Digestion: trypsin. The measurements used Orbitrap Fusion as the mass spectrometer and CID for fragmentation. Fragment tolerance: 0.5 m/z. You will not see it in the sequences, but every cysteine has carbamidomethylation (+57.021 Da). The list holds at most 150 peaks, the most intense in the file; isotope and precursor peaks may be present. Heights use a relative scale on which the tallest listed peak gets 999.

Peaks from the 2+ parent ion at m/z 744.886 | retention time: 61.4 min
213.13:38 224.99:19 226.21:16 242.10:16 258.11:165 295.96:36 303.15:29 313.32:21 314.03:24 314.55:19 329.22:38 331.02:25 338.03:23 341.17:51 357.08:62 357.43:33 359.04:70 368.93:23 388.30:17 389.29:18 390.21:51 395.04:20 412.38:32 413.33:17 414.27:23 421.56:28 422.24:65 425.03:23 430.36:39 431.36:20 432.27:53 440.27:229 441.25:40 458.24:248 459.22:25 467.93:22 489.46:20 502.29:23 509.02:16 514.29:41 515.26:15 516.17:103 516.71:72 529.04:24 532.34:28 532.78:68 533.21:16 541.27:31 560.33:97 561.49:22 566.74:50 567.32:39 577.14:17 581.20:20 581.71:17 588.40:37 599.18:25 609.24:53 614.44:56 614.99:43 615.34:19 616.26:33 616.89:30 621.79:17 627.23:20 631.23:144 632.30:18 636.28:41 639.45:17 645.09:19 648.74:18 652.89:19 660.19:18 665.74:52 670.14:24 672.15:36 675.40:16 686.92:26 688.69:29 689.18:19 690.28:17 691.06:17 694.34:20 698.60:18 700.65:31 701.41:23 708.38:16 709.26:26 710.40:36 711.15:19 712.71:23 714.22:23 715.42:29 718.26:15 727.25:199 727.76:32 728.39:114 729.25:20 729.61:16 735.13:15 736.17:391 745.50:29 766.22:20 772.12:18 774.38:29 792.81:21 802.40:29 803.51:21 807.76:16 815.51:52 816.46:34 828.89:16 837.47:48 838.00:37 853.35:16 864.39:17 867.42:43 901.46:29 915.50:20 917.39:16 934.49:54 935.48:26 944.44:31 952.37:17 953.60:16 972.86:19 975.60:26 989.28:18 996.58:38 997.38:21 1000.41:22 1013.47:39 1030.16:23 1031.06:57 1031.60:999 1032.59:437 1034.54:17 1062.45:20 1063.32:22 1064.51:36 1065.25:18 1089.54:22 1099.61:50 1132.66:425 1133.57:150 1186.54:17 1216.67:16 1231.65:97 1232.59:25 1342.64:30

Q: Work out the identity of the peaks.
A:
303.15  y3 +GVK
390.21  y4 +S
588.40  y6 +VV
774.38  y8 +GE
934.49  y9 +C
1031.60  y10 +P
516.17  y10^2
1132.66  y11 +T
1231.65  y12 +V
258.11  b3 +TGV
357.08  b4 +V
458.24  b5 +T
715.42  b7 +PC
901.46  b9 +GE
1000.41  b10 +V
1099.61  b11 +V
1342.64  b14 +SGV
1013.47  y10-18
440.27  b5-18
329.22  a4
430.36  a5
736.17  precursor-18^2
441.25  b5-18 iso1
459.22  b5 iso1
935.48  y9 iso1
1032.59  y10 iso1
1133.57  y11 iso1
1232.59  y12 iso1

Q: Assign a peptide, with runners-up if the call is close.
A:
1. TGVVTPCGEVVSGVK [99%]

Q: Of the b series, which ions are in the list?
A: b3, b4, b5, b7, b9, b10, b11 and b14.

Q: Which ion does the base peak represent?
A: For m/z 1031.60, the assignment is y10: the last 10 residues (PCGEVVSGVK), charge 1+.

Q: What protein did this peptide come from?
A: 6-phosphogluconolactonase (AB1Y20_021701, A0AB34JKZ1), residues 361 to 375.